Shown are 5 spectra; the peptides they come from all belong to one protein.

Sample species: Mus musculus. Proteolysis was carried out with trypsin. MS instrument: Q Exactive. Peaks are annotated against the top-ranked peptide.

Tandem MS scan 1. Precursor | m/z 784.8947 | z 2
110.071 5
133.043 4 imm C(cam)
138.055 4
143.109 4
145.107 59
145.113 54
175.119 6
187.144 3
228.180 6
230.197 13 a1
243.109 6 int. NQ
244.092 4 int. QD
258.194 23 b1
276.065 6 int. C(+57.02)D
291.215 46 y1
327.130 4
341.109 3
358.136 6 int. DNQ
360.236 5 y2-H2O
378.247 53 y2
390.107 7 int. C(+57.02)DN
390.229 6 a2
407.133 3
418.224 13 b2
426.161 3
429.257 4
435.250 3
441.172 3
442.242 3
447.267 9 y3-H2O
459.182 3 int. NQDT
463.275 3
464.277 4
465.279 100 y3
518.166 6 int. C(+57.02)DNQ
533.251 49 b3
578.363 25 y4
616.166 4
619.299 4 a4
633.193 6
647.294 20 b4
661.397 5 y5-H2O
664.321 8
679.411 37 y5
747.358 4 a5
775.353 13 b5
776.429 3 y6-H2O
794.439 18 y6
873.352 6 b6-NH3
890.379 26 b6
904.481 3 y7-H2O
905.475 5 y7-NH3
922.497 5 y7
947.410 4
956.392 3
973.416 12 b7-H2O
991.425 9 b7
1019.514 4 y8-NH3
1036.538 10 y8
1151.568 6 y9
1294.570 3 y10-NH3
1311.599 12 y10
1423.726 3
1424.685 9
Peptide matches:
  (+144.10)-IC(+57.02)DNQDTISSK(+144.10) (prob. 99%)

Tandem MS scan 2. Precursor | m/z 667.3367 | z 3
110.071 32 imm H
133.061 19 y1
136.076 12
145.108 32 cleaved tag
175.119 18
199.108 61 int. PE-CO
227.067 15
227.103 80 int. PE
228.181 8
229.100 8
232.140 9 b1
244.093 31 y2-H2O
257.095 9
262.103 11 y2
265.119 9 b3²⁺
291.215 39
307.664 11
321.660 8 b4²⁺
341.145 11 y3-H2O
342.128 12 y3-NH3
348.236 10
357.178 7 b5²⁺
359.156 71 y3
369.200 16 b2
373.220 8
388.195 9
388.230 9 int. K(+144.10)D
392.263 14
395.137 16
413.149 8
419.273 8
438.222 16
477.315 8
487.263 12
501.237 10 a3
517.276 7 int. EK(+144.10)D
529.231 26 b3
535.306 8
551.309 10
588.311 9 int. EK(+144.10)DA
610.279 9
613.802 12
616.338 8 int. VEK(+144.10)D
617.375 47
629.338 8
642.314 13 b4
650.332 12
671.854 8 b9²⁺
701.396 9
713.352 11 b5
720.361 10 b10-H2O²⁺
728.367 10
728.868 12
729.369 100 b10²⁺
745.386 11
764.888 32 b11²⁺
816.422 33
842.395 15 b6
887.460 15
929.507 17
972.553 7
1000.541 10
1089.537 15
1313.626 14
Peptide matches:
  (+144.10)-SHC(+57.02)IAEVEK(+144.10)DAIPEN (prob. 99%)

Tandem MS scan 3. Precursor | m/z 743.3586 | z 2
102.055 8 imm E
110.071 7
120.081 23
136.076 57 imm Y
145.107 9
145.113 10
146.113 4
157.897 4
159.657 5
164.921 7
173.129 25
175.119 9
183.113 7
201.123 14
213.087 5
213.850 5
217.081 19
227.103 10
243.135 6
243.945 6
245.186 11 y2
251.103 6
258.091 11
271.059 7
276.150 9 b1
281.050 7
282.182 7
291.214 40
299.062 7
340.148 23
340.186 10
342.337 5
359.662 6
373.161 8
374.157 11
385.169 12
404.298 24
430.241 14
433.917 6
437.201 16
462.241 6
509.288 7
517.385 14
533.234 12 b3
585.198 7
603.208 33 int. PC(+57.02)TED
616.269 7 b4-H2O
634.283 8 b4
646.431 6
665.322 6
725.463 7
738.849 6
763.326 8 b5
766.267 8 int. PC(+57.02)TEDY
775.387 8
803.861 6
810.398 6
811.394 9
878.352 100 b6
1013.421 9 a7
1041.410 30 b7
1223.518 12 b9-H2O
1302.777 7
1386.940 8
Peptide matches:
  (+144.10)-MPC(+57.02)TEDYLSLI (prob. 99%)

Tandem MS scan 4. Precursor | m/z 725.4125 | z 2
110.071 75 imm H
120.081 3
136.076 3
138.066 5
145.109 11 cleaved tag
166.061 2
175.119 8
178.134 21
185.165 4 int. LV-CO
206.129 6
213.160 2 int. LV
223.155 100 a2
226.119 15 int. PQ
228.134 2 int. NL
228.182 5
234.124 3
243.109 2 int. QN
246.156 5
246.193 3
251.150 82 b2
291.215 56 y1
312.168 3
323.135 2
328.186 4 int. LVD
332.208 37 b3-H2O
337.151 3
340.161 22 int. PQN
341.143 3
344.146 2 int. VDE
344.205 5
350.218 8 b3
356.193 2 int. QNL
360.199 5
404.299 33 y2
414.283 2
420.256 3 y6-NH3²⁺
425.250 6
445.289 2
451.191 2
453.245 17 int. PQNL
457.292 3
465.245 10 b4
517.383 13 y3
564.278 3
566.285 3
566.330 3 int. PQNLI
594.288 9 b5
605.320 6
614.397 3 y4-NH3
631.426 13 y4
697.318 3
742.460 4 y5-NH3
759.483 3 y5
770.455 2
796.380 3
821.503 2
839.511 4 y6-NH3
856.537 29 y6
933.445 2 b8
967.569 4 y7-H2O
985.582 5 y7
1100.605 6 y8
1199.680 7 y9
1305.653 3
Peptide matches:
  HLVDEPQNLIK(+144.10) (prob. 99%)

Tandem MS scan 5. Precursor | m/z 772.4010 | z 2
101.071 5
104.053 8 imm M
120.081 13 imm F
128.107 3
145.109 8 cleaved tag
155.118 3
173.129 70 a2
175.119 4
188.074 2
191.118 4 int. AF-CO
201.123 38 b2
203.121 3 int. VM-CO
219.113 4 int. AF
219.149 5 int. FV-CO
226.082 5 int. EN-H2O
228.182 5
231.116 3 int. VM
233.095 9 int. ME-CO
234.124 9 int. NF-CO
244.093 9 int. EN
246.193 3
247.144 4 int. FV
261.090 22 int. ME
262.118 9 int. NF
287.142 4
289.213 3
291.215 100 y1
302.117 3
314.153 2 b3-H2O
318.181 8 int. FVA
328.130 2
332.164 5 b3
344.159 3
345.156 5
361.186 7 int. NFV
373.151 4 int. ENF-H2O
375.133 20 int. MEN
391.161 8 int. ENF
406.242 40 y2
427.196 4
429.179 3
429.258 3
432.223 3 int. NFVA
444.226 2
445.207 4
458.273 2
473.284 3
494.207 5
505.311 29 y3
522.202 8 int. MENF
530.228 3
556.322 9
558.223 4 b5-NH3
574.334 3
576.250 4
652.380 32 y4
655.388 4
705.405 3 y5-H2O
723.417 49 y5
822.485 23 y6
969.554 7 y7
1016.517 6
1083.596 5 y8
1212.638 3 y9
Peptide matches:
  TVMENFVAFVDK(+144.10) (prob. 99%)

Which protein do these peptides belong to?
Albumin (ALB, P02769, Bos taurus).

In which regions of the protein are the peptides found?
ICDNQDTISSK (287-297), SHCIAEVEKDAIPEN (310-324), HLVDEPQNLIK (402-412), MPCTEDYLSLI (469-479), TVMENFVAFVDK (569-580).

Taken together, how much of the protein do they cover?
60/607 residues (10%).